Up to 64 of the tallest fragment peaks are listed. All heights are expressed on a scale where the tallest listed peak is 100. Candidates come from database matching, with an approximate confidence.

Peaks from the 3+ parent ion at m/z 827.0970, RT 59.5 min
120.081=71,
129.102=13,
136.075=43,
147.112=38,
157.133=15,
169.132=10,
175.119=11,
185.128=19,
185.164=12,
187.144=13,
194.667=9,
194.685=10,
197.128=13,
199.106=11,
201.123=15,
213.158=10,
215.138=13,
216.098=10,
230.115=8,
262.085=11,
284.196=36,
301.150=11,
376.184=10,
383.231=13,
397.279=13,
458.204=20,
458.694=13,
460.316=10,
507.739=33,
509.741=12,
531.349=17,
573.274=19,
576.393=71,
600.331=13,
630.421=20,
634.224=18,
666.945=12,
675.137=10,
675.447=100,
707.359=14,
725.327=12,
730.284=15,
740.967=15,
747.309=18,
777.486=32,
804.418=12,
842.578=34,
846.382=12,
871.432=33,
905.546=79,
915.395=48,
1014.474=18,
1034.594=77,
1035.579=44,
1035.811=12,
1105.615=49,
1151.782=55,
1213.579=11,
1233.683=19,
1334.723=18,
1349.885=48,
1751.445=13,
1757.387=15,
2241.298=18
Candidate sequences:
1. NM[+15.9949]NSGNLVSVLTQAEGAFVASLIK (0.99)
Modifications: oxidation on M2 | Molecular formula: C107H179N29O36S | Calculated mass: 2478.2788 Da | Cleavages seen: 15 of 23
Ions assigned:
- 905.546: y(9)
- 1034.594: y(10)
- 120.081: imm F
- 1105.615: y(11)
- 915.395: b(9)-H2O
- 147.112: y(1)
- 777.486: y(7)
- 630.421: y(6)
- 1233.683: y(12)
- 747.309: b(7)
- 1014.474: b(10)-H2O
- 1334.723: y(13)
- 634.224: b(6)
- 531.349: y(5)
- 730.284: b(7)-NH3
- 129.102: y(1)-H2O
- 187.144: y(3)++
- 846.382: b(8)
- 262.085: b(2)
- 301.150: int. TQA
- 460.316: y(4)

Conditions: Organism of origin: Homo sapiens. Precursor fragmentation: HCD.